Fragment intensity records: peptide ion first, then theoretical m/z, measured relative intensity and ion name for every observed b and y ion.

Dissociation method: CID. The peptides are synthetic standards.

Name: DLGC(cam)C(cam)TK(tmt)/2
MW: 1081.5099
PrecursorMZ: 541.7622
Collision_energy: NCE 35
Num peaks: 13
229.12 7 b(2)
286.14 2 b(3)
376.28 56 y(1)
399.20 34 y(4)^2
427.71 100 y(5)^2
446.17 33 b(4)
477.32 53 y(2)
484.25 16 y(6)^2
606.20 15 b(5)
637.35 84 y(3)
707.25 16 b(6)
797.38 4 y(4)
854.41 22 y(5)

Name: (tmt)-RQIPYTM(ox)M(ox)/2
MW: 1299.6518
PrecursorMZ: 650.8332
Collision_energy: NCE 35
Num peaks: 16
313.09 5 y(2)
362.74 3 b(4)^2
386.27 7 b(1)
414.14 8 y(3)
444.27 8 b(5)^2
494.79 25 b(6)^2
514.33 15 b(2)
568.31 45 b(7)^2
577.20 40 y(4)
627.41 100 b(3)
674.25 52 y(5)
724.47 3 b(4)
787.34 3 y(6)
887.53 17 b(5)
988.58 12 b(6)
1135.61 5 b(7)

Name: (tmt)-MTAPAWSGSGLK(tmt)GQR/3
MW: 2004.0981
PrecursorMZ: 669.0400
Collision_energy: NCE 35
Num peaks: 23
359.23 4 y(4)^2
360.20 7 y(3)
361.21 18 b(1)
462.26 22 b(2)
533.30 40 b(3)
630.35 4 b(4)
652.87 24 y(10)^2
688.39 4 y(11)^2
701.39 49 b(5)
717.46 7 y(4)
736.91 100 y(12)^2
772.43 36 y(13)^2
823.46 87 b(12)^2
830.54 4 y(5)
851.97 7 b(13)^2
887.56 20 y(6)
916.00 53 b(14)^2
974.59 9 y(7)
1031.62 13 y(8)
1118.65 16 y(9)
1175.57 2 b(10)
1304.73 4 y(10)
1472.82 7 y(12)

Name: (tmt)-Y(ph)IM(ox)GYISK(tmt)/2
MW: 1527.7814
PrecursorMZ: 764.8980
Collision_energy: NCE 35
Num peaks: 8
376.28 1 y(1)
463.31 2 y(2)
473.20 2 b(1)
576.39 2 y(3)
586.28 1 b(2)
733.32 100 b(3)
796.48 2 y(5)
1066.49 2 b(6)

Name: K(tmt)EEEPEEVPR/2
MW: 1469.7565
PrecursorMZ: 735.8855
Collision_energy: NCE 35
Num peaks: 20
272.17 7 y(2)
315.17 2 y(5)^2
371.24 28 y(3)
486.25 3 b(6)^2
487.31 25 b(2)
500.28 31 y(4)
550.77 6 b(7)^2
557.26 2 y(9)^2
600.30 3 b(8)^2
616.35 56 b(3)
629.33 6 y(5)
648.83 5 b(9)^2
726.38 100 y(6)
745.39 52 b(4)
855.42 20 y(7)
971.49 28 b(6)
984.46 17 y(8)
1100.53 24 b(7)
1199.60 20 b(8)
1296.65 10 b(9)

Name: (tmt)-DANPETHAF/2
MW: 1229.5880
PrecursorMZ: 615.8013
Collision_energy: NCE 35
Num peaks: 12
345.20 2 b(1)
374.18 7 y(3)
416.23 1 b(2)
475.23 17 y(4)
497.74 70 b(7)^2
530.28 11 b(3)
533.26 100 b(8)^2
701.33 4 y(6)
756.37 27 b(5)
857.42 34 b(6)
886.41 1 y(8)
994.48 1 b(7)

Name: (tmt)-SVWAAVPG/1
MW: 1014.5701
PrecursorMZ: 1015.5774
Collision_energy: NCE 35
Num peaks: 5
416.27 2 b(2)
602.35 3 b(3)
673.39 7 b(4)
744.42 34 b(5)
843.49 100 b(6)

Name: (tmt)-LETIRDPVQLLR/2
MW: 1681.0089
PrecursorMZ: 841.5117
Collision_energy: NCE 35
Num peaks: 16
343.25 1 b(1)
472.30 3 b(2)
479.28 1 b(6)^2
529.35 2 y(4)
555.34 1 y(9)^2
573.34 2 b(3)
605.87 6 y(10)^2
641.37 3 b(9)^2
686.43 2 b(4)
697.91 4 b(10)^2
725.47 100 y(6)
754.46 5 b(11)^2
957.56 84 b(6)
1210.73 1 y(10)
1281.74 2 b(9)
1507.90 7 b(11)

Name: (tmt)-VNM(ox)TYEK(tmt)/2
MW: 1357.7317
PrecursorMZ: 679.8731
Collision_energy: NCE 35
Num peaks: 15
329.24 64 b(1)
376.28 100 y(1)
385.22 1 y(4)^2
443.28 32 b(2)
458.74 6 y(5)^2
505.32 41 y(2)
515.76 12 y(6)^2
590.32 50 b(3)
668.38 50 y(3)
691.36 6 b(4)
769.43 35 y(4)
854.43 20 b(5)
916.46 9 y(5)
983.47 51 b(6)
1030.51 69 y(6)

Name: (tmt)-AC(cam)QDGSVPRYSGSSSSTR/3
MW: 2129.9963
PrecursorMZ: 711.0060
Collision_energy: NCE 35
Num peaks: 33
276.17 2 y(2)
301.21 8 b(1)
363.20 2 y(3)
450.23 2 y(4)
461.24 9 b(2)
466.21 1 y(9)^2
537.26 4 y(5)
589.30 8 b(3)
592.79 24 y(11)^2
600.80 13 b(9)^2
624.29 7 y(6)
642.32 7 y(12)^2
681.32 19 y(7)
682.33 8 b(10)^2
685.84 5 y(13)^2
704.32 100 b(4)
714.35 13 y(14)^2
725.85 3 b(11)^2
754.36 3 b(12)^2
761.34 5 b(5)
768.35 15 y(8)
771.86 9 y(15)^2
797.88 7 b(13)^2
835.89 8 y(16)^2
841.39 12 b(14)^2
848.38 29 b(6)
884.91 14 b(15)^2
915.91 26 y(17)^2
928.43 19 b(16)^2
931.41 30 y(9)
947.45 27 b(7)
978.95 23 b(17)^2
1184.57 2 y(11)

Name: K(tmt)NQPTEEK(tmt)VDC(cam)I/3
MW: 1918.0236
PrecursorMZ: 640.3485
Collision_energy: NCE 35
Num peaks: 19
292.13 13 y(2)
407.16 13 y(3)
464.26 7 b(6)^2
472.31 13 b(2)
496.77 3 y(6)^2
506.23 13 y(4)
528.78 10 b(7)^2
561.29 10 y(7)^2
600.37 30 b(3)
611.81 20 y(8)^2
660.34 30 y(9)^2
707.41 67 b(8)^2
724.37 3 y(10)^2
756.94 100 b(9)^2
814.46 67 b(10)^2
863.49 7 y(5)
894.47 7 b(11)^2
992.53 7 y(6)
1121.57 3 y(7)